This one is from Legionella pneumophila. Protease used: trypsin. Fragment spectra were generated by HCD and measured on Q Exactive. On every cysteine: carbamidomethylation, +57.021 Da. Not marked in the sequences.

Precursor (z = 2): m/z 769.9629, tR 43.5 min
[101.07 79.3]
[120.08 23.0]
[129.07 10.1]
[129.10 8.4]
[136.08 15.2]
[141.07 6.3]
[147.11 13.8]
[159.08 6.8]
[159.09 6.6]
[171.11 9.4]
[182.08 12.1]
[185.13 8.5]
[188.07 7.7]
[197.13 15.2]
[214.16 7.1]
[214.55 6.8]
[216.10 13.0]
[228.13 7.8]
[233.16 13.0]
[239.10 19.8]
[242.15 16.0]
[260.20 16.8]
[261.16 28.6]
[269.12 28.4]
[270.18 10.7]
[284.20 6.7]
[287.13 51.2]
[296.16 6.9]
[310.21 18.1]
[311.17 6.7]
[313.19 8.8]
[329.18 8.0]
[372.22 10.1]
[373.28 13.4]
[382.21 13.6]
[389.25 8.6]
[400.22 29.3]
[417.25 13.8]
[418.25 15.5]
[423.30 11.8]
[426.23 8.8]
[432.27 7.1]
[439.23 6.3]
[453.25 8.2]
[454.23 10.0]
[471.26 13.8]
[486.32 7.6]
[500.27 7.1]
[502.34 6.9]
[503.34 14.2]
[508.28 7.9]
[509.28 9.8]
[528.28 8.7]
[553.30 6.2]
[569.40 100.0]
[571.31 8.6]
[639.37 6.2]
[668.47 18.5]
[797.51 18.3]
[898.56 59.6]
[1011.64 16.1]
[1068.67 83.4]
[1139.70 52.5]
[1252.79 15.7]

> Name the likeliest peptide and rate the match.
- ASQLAGLTEVPVILK - 0.99

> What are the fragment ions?
immonium Q = 101.07, internal AG = 129.07, y1-H2O = 129.10, b2-H2O = 141.07, y1 = 147.11, b2 = 159.08, internal GL = 171.11, internal LA = 185.13, internal VP = 197.13, internal QL-CO = 214.16, internal SQ = 216.10, internal QL = 242.15, y2 = 260.20, b3-H2O = 269.12, b3 = 287.13, internal PVI = 310.21, internal SQL-H2O = 311.17, internal QLA = 313.19, internal SQL = 329.18, a4 = 372.22, y3 = 373.28, b4-H2O = 382.21, b4 = 400.22, internal PVIL = 423.30, b5-H2O = 453.25, b5-NH3 = 454.23, b5 = 471.26, b6 = 528.28, y5 = 569.40, y6 = 668.47, y7 = 797.51, y8 = 898.56, y9 = 1011.64, y10 = 1068.67, y11 = 1139.70, y12 = 1252.79

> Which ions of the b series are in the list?
b2, b3, b4, b5 and b6.